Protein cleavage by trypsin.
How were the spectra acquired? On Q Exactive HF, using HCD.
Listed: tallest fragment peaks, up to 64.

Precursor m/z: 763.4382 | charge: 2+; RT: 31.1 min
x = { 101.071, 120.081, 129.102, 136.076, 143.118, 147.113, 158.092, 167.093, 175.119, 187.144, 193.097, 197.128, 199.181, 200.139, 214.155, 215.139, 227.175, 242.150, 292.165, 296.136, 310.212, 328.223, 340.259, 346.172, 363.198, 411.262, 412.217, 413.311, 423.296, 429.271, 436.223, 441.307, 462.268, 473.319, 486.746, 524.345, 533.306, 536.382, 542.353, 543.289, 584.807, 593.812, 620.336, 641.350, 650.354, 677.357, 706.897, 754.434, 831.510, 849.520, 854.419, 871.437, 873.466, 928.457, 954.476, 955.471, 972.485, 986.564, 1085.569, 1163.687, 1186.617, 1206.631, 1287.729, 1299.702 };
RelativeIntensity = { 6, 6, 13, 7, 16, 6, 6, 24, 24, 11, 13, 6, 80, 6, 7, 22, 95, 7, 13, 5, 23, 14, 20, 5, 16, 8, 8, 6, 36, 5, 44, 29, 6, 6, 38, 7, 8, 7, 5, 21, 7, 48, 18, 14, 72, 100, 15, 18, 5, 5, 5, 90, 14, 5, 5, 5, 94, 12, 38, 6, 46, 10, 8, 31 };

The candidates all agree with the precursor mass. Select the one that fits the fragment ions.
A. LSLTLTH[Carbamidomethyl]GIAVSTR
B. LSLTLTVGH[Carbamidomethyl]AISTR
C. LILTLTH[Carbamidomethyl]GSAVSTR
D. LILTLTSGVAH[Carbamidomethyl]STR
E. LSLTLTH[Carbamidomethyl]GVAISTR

The answer is C.

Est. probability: 0.90
Fragment ions:
m/z 175.119: y1 +R
m/z 363.198: y3 +ST
m/z 462.268: y4 +V
m/z 533.306: y5 +A
m/z 620.336: y6 +S
m/z 677.357: y7 +G
m/z 871.437: y8 +H[Carbamidomethyl]
m/z 436.223: y8++
m/z 972.485: y9 +T
m/z 486.746: y9++
m/z 1085.569: y10 +L
m/z 543.289: y10++
m/z 1186.617: y11 +T
m/z 593.812: y11++
m/z 1299.702: y12 +L
m/z 650.354: y12++
m/z 706.897: y13++ +I
m/z 227.175: b2 +LI
m/z 340.259: b3 +L
m/z 441.307: b4 +T
m/z 849.520: b7 +LTH[Carbamidomethyl]
m/z 1163.687: b11
m/z 158.092: y1-NH3
m/z 346.172: y3-NH3
m/z 854.419: y8-NH3
m/z 954.476: y9-H2O
m/z 584.807: y11-H2O++
m/z 641.350: y12-H2O++
m/z 423.296: b4-H2O
m/z 536.382: b5-H2O
m/z 831.510: b7-H2O
m/z 199.181: a2
m/z 413.311: a4
m/z 754.434: prec-H2O++
m/z 187.144: int LT-CO
m/z 197.128: int LT-H2O
m/z 215.139: int LT
m/z 296.136: int TH[Carbamidomethyl]
m/z 310.212: int ILT-H2O
m/z 328.223: int ILT
m/z 429.271: int LTLT